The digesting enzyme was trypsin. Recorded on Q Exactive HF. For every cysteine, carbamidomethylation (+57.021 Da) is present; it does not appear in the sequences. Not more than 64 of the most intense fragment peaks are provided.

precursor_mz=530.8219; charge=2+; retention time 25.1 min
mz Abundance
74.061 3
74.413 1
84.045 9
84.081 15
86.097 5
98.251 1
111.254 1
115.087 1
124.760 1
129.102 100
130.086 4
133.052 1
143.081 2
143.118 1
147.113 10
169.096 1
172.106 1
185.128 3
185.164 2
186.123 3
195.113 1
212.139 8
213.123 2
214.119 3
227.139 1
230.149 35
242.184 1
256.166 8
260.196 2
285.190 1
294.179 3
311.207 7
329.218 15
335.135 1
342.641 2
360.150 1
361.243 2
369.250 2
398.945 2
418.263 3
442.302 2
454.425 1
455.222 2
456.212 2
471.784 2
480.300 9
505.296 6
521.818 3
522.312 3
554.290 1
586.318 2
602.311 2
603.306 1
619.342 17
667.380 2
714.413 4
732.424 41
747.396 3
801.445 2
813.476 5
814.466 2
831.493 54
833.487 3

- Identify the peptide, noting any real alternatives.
  TKVLNSGTLK (confidence 0.99)

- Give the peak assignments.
  129.102,y1-H2O
831.493,y8
732.424,y7
230.149,b2
619.342,y6
84.081,immonium K-NH3
329.218,b3
147.113,y1
480.300,y9^2
212.139,b2-H2O
311.207,b3-H2O
505.296,y5
86.097,immonium L/I
813.476,y8-H2O
130.086,y1-NH3
714.413,y7-H2O
522.312,precursor-NH3^2
521.818,precursor-H2O^2
418.263,y4
74.061,a1
213.123,b2-NH3
602.311,y6-NH3
471.784,y9-NH3^2
814.466,y8-NH3
442.302,b4
801.445,b8
361.243,y3
260.196,y2
242.184,y2-H2O
360.150,internal NSGT